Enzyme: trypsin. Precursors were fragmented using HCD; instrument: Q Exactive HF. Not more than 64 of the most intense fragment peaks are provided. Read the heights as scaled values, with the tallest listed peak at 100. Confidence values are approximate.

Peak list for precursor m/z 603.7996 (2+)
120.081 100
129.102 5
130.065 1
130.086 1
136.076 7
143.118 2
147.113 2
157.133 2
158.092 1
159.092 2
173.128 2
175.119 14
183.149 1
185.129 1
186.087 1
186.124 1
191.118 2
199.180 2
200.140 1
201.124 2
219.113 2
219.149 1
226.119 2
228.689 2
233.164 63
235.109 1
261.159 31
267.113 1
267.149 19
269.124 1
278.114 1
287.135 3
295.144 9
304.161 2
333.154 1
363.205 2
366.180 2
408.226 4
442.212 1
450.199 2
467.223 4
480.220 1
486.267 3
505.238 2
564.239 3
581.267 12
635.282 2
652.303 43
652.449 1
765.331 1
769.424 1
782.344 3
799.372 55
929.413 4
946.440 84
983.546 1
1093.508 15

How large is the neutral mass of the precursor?
Taking the proton mass 1.00728 off the m/z and then multiplying by 2 gives 1205.585 Da.

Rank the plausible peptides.
LFFFANYER
Posterior probability: 99%

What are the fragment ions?
120.08 = immonium F, 946.44 = y7, 233.16 = a2, 799.37 = y6, 652.30 = y5, 261.16 = b2, 267.15 = int FF-CO, 1093.51 = y8, 175.12 = y1, 581.27 = y4, 295.14 = int FF, 136.08 = immonium Y, 467.22 = y3, 408.23 = b3, 929.41 = y7-NH3, 564.24 = y4-NH3, 782.34 = y6-NH3, 287.14 = y2-NH3, 450.20 = y3-NH3, 366.18 = int FFA, 219.11 = int FA, 304.16 = y2, 635.28 = y5-NH3, 191.12 = int FA-CO, 158.09 = y1-NH3, 442.21 = int FFF, 186.09 = int AN, 480.22 = int FFAN, 278.11 = int NY, 333.15 = int FAN